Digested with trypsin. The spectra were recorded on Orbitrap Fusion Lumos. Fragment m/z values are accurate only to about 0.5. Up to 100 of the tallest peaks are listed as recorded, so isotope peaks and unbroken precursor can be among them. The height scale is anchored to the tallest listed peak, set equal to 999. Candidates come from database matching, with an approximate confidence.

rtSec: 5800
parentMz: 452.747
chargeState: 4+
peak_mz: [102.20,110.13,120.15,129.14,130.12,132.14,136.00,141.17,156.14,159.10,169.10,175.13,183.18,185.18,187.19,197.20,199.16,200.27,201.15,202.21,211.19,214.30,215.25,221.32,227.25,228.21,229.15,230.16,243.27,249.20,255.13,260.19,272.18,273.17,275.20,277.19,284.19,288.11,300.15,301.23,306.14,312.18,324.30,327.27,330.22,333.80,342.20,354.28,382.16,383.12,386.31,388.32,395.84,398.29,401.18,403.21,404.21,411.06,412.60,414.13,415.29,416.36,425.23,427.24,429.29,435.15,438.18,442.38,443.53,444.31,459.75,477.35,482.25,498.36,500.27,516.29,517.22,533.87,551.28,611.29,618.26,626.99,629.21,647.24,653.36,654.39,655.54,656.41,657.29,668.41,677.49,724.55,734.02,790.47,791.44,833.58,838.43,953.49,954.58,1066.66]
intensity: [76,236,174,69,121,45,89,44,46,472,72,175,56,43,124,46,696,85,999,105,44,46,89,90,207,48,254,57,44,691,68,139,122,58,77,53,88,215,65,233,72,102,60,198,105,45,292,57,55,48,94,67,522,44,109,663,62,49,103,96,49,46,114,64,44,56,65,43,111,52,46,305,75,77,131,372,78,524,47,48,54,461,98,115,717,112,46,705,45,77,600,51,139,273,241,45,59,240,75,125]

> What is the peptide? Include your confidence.
LIDITWLYHHLPMR
Conf.: 99%

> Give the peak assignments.
imm(H) (110.13), imm(Y) (136.00), imm(W) (159.10), y1 (175.13), a2 (199.16), b2 (227.25), y2-H2O (288.11), y2 (306.14), y5^2 (327.27), b3 (342.20), y6^2 (395.84), y3 (403.21), y3 M+1 (404.21), y7^2 (477.35), y4 (516.29), y4 M+1 (517.22), y8^2 (533.87), y9^2 (626.99), b10^2 (647.24), y5 (653.36), y5 M+1 (654.39), y10^2 (677.49), y11^2 (734.02), y6 (790.47), y7 (953.49), y7 M+1 (954.58), y8 (1066.66)

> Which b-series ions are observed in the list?
b2, b3 and b10.

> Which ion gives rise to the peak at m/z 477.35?
Ion y7^2 is the peak at m/z 477.35: the last 7 residues (YHHLPMR), charge 2+.